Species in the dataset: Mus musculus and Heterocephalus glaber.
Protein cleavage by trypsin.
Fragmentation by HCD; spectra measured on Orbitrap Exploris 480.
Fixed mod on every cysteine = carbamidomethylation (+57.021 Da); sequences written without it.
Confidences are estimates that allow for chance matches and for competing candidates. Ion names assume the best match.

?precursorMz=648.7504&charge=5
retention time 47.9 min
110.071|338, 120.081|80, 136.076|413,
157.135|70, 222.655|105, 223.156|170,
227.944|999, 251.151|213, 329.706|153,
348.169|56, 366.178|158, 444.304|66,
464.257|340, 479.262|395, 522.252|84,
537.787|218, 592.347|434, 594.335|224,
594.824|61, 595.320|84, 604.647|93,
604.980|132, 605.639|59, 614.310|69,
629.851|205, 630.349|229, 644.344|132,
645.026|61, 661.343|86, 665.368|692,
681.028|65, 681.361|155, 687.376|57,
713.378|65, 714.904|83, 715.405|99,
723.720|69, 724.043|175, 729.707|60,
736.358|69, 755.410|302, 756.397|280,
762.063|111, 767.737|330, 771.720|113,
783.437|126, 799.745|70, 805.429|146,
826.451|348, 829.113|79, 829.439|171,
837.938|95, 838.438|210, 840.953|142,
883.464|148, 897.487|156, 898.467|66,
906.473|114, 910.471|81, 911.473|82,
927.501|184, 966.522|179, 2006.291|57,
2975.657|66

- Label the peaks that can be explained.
  444.304 y3 +RLR | 222.655 y3++ | 329.706 y5++ +VD | 927.501 y8 +PGD | 464.257 y8++ | 537.787 y9++ +F | 594.335 y10++ +L | 629.851 y11++ +A | 665.368 y12++ +A | 714.904 y13++ +V | 783.437 y14++ +H | 840.953 y15++ +D | 897.487 y16++ +L | 644.344 y17+++ +H | 767.737 y20+++ +NQQ | 805.429 y21+++ +I | 829.113 y22+++ +A | 883.464 y23+++ +Y | 251.151 b2 +HL | 366.178 b3 +D | 479.262 b4 +I | 592.347 b5 +I | 755.410 b6 +Y | 826.451 b7 +A | 837.938 b14++ | 906.473 b15++ +H | 604.647 b15+++ | 661.343 b17+++ +VA | 756.397 y6-NH3 | 910.471 y8-NH3 | 348.169 b3-H2O | 223.156 a2 | 110.071 H immonium | 120.081 F immonium | 136.076 Y immonium | 604.980 b15+++ M+1 | 630.349 y11++ M+1 | 715.405 y13++ M+1 | 911.473 y8-NH3 M+1

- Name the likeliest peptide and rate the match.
  HLDIIYAINQQHLDHVAALFPGDVDRLR
Est. probability: 99%

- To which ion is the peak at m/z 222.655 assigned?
  m/z 222.655 is identified as y3++, representing the last 3 residues (RLR), charge 2+.

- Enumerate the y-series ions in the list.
  y3, y5, y8, y9, y10, y11, y12, y13, y14, y15, y16, y17, y20, y21, y22 and y23.